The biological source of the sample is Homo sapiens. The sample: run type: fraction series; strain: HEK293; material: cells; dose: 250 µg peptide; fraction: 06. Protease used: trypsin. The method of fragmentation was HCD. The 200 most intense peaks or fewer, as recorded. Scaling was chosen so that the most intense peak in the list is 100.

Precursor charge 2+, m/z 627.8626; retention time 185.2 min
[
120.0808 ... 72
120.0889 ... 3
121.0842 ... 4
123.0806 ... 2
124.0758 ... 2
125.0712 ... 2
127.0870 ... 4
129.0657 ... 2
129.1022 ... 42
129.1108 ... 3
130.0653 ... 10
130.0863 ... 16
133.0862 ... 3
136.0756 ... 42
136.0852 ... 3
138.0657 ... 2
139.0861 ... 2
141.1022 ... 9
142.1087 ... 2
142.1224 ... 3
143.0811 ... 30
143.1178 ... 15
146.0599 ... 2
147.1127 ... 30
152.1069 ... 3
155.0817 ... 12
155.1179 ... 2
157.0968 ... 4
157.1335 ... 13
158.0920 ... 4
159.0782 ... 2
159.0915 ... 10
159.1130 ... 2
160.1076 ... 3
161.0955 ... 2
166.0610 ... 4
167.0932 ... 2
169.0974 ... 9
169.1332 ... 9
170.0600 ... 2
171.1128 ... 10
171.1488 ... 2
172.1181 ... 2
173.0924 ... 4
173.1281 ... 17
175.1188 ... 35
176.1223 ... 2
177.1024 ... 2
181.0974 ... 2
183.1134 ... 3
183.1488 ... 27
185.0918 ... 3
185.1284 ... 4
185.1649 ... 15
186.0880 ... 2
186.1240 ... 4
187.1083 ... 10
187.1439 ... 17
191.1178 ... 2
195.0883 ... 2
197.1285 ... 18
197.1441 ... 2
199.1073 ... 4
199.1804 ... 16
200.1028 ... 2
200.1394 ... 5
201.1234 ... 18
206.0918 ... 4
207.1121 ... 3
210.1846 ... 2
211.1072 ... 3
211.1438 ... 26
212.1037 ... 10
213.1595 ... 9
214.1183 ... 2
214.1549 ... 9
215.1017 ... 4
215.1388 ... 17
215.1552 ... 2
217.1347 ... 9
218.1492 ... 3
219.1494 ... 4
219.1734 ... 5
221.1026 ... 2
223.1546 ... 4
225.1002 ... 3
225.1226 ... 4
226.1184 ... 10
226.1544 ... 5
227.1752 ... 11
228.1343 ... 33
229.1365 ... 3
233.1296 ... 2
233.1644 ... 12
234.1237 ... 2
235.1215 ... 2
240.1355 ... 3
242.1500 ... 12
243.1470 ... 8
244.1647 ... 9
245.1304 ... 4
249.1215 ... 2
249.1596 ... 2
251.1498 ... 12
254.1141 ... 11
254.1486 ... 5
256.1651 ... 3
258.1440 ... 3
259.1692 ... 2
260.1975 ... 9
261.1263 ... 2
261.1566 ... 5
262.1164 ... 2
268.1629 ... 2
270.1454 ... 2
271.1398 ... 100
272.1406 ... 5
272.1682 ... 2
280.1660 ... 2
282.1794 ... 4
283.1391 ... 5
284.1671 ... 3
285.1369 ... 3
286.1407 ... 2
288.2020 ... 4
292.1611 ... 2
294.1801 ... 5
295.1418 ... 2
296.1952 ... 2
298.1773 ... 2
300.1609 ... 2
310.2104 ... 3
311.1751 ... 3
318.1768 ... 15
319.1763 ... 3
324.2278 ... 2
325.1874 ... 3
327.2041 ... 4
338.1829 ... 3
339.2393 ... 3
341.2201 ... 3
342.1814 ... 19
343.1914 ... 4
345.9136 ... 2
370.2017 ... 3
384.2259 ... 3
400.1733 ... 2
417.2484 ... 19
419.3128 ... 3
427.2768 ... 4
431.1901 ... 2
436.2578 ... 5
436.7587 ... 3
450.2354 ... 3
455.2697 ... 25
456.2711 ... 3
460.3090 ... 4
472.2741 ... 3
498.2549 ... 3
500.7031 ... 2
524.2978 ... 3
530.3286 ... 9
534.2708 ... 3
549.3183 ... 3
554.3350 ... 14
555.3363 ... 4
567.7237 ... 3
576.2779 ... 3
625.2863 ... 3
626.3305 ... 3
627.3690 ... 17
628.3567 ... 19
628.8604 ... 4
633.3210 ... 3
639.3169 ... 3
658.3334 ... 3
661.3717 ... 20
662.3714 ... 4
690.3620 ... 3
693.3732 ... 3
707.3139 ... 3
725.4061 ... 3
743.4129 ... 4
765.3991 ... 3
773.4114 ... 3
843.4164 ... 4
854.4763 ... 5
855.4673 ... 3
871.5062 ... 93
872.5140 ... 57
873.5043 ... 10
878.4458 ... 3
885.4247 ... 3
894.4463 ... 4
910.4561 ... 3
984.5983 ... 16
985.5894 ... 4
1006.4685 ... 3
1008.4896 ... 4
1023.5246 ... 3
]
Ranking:
1. [Carbamyl]-VQIPIMLVGNK: confident
Modified residues: carbamylation on the N-terminus
Elemental formula: C56H99N15O15S
Calculated monoisotopic mass: 1253.7166 Da
Precursor mass error: -4.7 ppm
Bonds covered: 9 of 10
Protein's organism: Homo sapiens
Labelled peaks:
129.1022,y1-18
130.0863,y1-17
143.0811,b1
147.1127,y1
243.1470,a2
254.1141,b2-17
261.1566,y2
271.1398,b2
272.1406,b2 iso1
318.1768,y3
324.2278,int IPI
384.2259,b3
417.2484,y4
436.2578,y8^2
436.7587,y8^2 iso1
455.2697,int IPIM
456.2711,int IPIM iso1
530.3286,y5
554.3350,int PIMLV
555.3363,int PIMLV iso1
661.3717,y6
662.3714,y6 iso1
725.4061,b6
854.4763,y8-17
871.5062,y8
872.5140,y8 iso1
984.5983,y9